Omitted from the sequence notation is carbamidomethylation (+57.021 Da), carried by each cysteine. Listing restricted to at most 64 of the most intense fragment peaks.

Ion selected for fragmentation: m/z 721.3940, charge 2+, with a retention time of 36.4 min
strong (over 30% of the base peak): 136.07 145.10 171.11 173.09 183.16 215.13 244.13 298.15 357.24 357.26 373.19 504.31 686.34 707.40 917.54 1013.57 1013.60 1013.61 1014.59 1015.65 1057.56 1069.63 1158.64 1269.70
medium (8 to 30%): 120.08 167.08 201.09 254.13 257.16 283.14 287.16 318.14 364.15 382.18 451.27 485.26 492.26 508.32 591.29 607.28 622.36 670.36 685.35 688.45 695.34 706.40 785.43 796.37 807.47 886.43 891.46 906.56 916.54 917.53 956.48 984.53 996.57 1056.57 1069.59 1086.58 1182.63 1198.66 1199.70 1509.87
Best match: TAAEYAFIAFPIK
Estimated confidence: 99%
Not ruled out: none close
Mass error: +5.6 ppm
Intensity explained: 24%
Backbone bonds with an ion: 7 of 12
Measured neutral mass: 1440.773 Da
Residues whose order the peaks leave open: T1-A2, I8-F10, P11-K13
Annotation:
imm. F: 120.08
imm. Y: 136.07
a2: 145.10
b2: 173.09
b3: 244.13
y3: 357.24
int. AEY: 364.15
b6: 607.28
y6: 688.45
y8: 906.56
y9: 1069.59
y10: 1198.66
y11: 1269.70

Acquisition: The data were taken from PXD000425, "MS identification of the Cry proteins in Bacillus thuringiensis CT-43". The sample was prepared from Bacillus thuringiensis. Sample conditions: strain: CT-43. Digestion of the proteins employed trypsin.